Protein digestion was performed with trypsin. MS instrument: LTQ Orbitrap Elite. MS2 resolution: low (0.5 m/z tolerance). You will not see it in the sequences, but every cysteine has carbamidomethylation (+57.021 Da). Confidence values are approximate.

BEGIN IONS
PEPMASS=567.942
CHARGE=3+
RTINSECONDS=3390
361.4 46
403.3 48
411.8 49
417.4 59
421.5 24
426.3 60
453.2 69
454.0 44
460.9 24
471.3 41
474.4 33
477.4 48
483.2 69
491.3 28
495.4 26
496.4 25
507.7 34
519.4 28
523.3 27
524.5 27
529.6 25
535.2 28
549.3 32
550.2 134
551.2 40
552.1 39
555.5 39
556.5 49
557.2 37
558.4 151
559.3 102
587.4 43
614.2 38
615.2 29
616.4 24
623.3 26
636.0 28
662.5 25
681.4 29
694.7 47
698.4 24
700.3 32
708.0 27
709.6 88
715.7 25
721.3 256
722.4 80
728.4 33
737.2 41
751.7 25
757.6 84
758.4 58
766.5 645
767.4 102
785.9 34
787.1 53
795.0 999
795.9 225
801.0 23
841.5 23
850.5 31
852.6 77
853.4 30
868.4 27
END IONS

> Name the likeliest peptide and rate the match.
IGNWHELMYTFYK
Estimated probability: 99%

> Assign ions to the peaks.
y_4+ = 558.4, y_5+ = 721.3, y_10++ = 709.6, y_11++ = 766.5, y_12++ = 795.0, b_4+ = 471.3, b_7+ = 850.5, y_11-H2O++ = 757.6, y_5+ isotope = 722.4

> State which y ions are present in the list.
y4, y5, y10, y11 and y12.